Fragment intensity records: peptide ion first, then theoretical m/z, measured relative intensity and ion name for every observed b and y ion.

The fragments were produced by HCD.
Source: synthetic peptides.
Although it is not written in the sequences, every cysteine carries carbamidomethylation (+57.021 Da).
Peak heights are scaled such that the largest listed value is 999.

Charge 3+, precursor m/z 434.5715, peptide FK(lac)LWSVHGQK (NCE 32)
138.09; 48 <y_2++>
147.11; 495 <y_1>
235.13; 622 <y_4++>
275.17; 139 <y_2>
328.18; 194 <y_6++>
332.19; 431 <y_3>
348.19; 707 <b_2>
417.23; 944 <b_6++>
421.22; 290 <y_7++>
461.28; 182 <b_3>
469.25; 775 <y_4>
477.76; 577 <y_8++>
485.76; 49 <b_7++>
568.32; 225 <y_5>
577.82; 321 <y_9++>
655.35; 999 <y_6>
833.46; 49 <b_6>
841.43; 310 <y_7>
954.52; 86 <y_8>

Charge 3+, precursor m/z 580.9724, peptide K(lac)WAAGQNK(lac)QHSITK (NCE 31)
147.11; 493 <y_1>
248.16; 488 <y_2>
265.14; 5 <b_4++>
293.17; 9 <y_5++>
361.24; 103 <y_3>
387.20; 453 <b_2>
448.28; 186 <y_4>
457.26; 58 <y_7++>
458.24; 533 <b_3>
514.28; 226 <y_8++>
514.76; 72 <b_8++>
529.28; 23 <b_4>
578.31; 130 <y_9++>
585.34; 228 <y_5>
586.30; 180 <b_5>
606.82; 343 <y_10++>
642.34; 352 <y_11++>
677.86; 999 <y_12++>
713.39; 163 <y_6>
714.36; 7 <b_6>
770.90; 394 <y_13++>
828.40; 23 <b_7>
913.51; 132 <y_7>
1027.55; 184 <y_8>
1155.61; 16 <y_9>
1156.57; 32 <b_9>
1212.63; 24 <y_10>
1283.67; 4 <y_11>

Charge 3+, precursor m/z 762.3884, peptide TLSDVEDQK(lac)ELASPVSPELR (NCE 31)
175.12; 135 <y_1>
215.14; 351 <b_2>
257.65; 12 <y_4++>
288.20; 148 <y_2>
302.17; 90 <b_3>
350.70; 12 <y_6++>
399.23; 207 <y_7++>
417.20; 105 <b_4>
417.25; 13 <y_3>
442.75; 55 <y_8++>
514.30; 241 <y_4>
516.27; 64 <b_5>
544.76; 48 <b_9++>
601.33; 397 <y_5>
609.28; 96 <b_10++>
645.31; 57 <b_6>
665.82; 8 <b_11++>
700.40; 162 <y_6>
701.34; 23 <b_12++>
744.86; 8 <b_13++>
760.34; 34 <b_7>
797.45; 999 <y_7>
884.48; 568 <y_8>
888.39; 99 <b_8>
955.52; 395 <y_9>
999.48; 20 <b_18++>
1068.60; 92 <y_10>
1088.51; 66 <b_9>
1197.65; 85 <y_11>
1217.55; 118 <b_10>
1330.64; 30 <b_11>
1397.76; 21 <y_12>
1401.67; 2 <b_12>
1488.71; 10 <b_13>
1525.82; 16 <y_13>
1640.85; 5 <y_14>

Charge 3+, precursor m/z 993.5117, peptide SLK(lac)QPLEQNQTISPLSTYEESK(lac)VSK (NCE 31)
147.11; 716 <y_1>
201.12; 530 <b_2>
234.14; 503 <y_2>
267.17; 40 <y_4++>
333.21; 188 <y_3>
370.22; 19 <b_6++>
401.24; 999 <b_3>
529.30; 457 <b_4>
533.33; 193 <y_4>
615.30; 23 <y_10++>
620.36; 186 <y_5>
670.35; 31 <b_11++>
720.37; 430 <y_12++>
749.40; 84 <y_6>
763.88; 223 <y_13++>
820.42; 16 <y_14++>
868.48; 181 <b_7>
878.45; 512 <y_7>
934.98; 27 <y_16++>
996.54; 99 <b_8>
1041.51; 257 <y_8>
1051.04; 111 <b_18++>
1142.56; 588 <y_9>
1229.59; 364 <y_10>
1339.69; 11 <b_11>
1416.71; 117 <b_24++>
1439.73; 767 <y_12>
1526.76; 686 <y_13>
1539.80; 109 <b_13>
1636.85; 10 <b_14>
1639.84; 9 <y_14>

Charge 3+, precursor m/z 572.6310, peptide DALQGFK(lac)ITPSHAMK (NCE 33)
147.11; 238 <y_1>
187.07; 480 <b_2>
278.15; 95 <y_2>
300.16; 119 <b_3>
335.67; 86 <y_6++>
349.19; 113 <y_3>
386.19; 72 <y_7++>
428.21; 47 <b_4>
473.26; 46 <b_8++>
485.24; 20 <b_5>
486.25; 134 <y_4>
542.79; 119 <y_9++>
572.31; 41 <b_10++>
573.28; 258 <y_5>
616.33; 37 <y_10++>
632.30; 39 <b_6>
644.84; 73 <y_11++>
670.33; 999 <y_6>
708.87; 18 <y_12++>
771.38; 745 <y_7>
832.42; 56 <b_7>
884.47; 532 <y_8>
1084.58; 154 <y_9>
1231.65; 46 <y_10>
1288.67; 97 <y_11>

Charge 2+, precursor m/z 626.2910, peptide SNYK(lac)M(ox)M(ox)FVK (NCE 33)
147.11; 742 <y_1>
202.08; 999 <b_2>
246.18; 205 <y_2>
365.15; 139 <b_3>
393.25; 177 <y_3>
525.75; 199 <y_7++>
540.29; 223 <y_4>
565.26; 54 <b_4>
687.32; 538 <y_5>
712.30; 41 <b_5>
887.44; 403 <y_6>
1050.50; 309 <y_7>

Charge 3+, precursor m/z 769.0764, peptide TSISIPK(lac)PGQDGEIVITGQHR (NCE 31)
175.12; 999 <y_1>
189.09; 252 <b_2>
302.17; 256 <b_3>
356.20; 65 <y_6++>
389.20; 293 <b_4>
400.23; 36 <b_7++>
405.73; 39 <y_7++>
440.24; 88 <y_3>
462.27; 18 <y_8++>
497.26; 100 <y_4>
502.29; 30 <b_5>
598.31; 270 <y_5>
711.39; 458 <y_6>
753.89; 834 <y_14++>
810.46; 150 <y_7>
853.94; 233 <y_15++>
854.46; 243 <b_16++>
902.47; 602 <y_16++>
923.54; 138 <y_8>
953.53; 7 <b_9>
959.01; 135 <y_17++>
1052.58; 84 <y_9>
1066.06; 86 <b_20++>
1081.59; 25 <b_10>
1109.61; 153 <y_10>
1196.62; 11 <b_11>
1224.63; 129 <y_11>
1409.71; 17 <y_13>
1506.77; 742 <y_14>

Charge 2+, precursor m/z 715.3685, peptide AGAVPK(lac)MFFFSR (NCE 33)
129.07; 54 <b_2>
175.12; 106 <y_1>
200.10; 369 <b_3>
262.15; 25 <y_2>
299.17; 38 <b_4>
396.22; 73 <b_5>
409.22; 27 <y_3>
517.76; 9 <y_7++>
556.29; 40 <y_4>
566.29; 354 <y_8++>
615.82; 10 <y_9++>
703.36; 83 <y_5>
834.40; 214 <y_6>
1034.51; 122 <y_7>
1131.57; 999 <y_8>

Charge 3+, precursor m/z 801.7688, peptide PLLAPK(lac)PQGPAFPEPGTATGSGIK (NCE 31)
147.11; 150 <y_1>
159.11; 8 <y_3++>
211.14; 231 <b_2>
260.20; 39 <y_2>
317.18; 7 <y_7++>
317.22; 14 <y_3>
324.23; 205 <b_3>
346.72; 11 <b_6++>
395.27; 219 <b_4>
396.22; 18 <y_9++>
444.74; 508 <y_10++>
459.28; 46 <b_8++>
461.27; 81 <y_5>
487.79; 119 <b_9++>
492.32; 76 <b_5>
509.26; 57 <y_11++>
536.31; 135 <b_10++>
557.79; 242 <y_12++>
562.32; 100 <y_6>
571.83; 31 <b_11++>
631.32; 129 <y_13++>
633.36; 119 <y_7>
692.43; 336 <b_6>
715.37; 16 <y_15++>
734.40; 103 <y_8>
758.41; 3 <b_14++>
789.49; 19 <b_7>
791.43; 192 <y_9>
856.44; 129 <y_18++>
888.48; 999 <y_10>
917.55; 135 <b_8>
921.49; 4 <b_18++>
974.57; 57 <b_9>
1000.53; 39 <b_20++>
1017.52; 92 <y_11>
1071.62; 22 <b_10>
1114.57; 730 <y_12>
1142.66; 217 <b_11>
1261.64; 81 <y_13>
1289.73; 66 <b_12>
1332.68; 15 <y_14>
1429.73; 13 <y_15>
1486.75; 18 <y_16>
1515.82; 17 <b_14>
1614.81; 15 <y_17>
1711.86; 5 <y_18>

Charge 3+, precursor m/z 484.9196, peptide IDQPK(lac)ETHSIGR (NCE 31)
175.12; 116 <y_1>
229.12; 150 <b_2>
232.14; 60 <y_2>
285.16; 33 <y_5++>
327.68; 1 <b_5++>
335.69; 17 <y_6++>
345.22; 25 <y_3>
357.18; 60 <b_3>
400.21; 62 <y_7++>
432.26; 130 <y_4>
500.26; 135 <y_8++>
548.79; 999 <y_9++>
569.32; 78 <y_5>
612.82; 19 <y_10++>
783.39; 3 <b_6>
799.41; 158 <y_7>
999.52; 77 <y_8>
1096.57; 101 <y_9>
1108.53; 1 <b_9>

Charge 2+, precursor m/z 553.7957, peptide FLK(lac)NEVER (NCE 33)
175.12; 241 <y_1>
261.16; 65 <b_2>
304.16; 60 <y_2>
403.23; 96 <y_3>
423.72; 85 <y_6++>
461.28; 82 <b_3>
480.26; 67 <y_7++>
532.27; 151 <y_4>
646.32; 596 <y_5>
704.36; 6 <b_5>
846.43; 999 <y_6>
959.52; 194 <y_7>

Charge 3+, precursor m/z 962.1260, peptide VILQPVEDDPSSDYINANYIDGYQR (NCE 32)
175.12; 447 <y_1>
213.16; 999 <b_2>
303.18; 241 <y_2>
326.24; 344 <b_3>
454.30; 382 <b_4>
457.72; 15 <y_7++>
466.24; 66 <y_3>
523.26; 965 <y_4>
550.26; 9 <y_9++>
551.36; 19 <b_5>
638.29; 630 <y_5>
650.42; 122 <b_6>
745.36; 48 <y_12++>
751.37; 493 <y_6>
779.47; 93 <b_7>
894.49; 35 <b_8>
914.44; 402 <y_7>
1009.52; 210 <b_9>
1028.48; 463 <y_8>
1099.52; 350 <y_9>
1106.57; 4 <b_10>
1213.56; 589 <y_10>
1216.04; 29 <y_21++>
1326.64; 134 <y_11>
1395.66; 132 <b_13>
1489.71; 82 <y_12>
1604.73; 27 <y_13>
1671.81; 8 <b_15>
1691.77; 22 <y_14>
1875.85; 19 <y_16>

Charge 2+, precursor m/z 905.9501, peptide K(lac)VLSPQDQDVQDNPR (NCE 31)
175.12; 435 <y_1>
272.17; 274 <y_2>
300.19; 577 <b_2>
386.21; 463 <y_3>
413.28; 480 <b_3>
500.31; 96 <b_4>
501.24; 90 <y_4>
629.30; 192 <y_5>
656.30; 624 <y_11++>
699.82; 15 <y_12++>
728.37; 93 <y_6>
805.89; 69 <y_14++>
843.40; 158 <y_7>
971.45; 168 <y_8>
1086.48; 264 <y_9>
1214.54; 38 <y_10>
1311.59; 999 <y_11>
1398.62; 501 <y_12>
1511.71; 189 <y_13>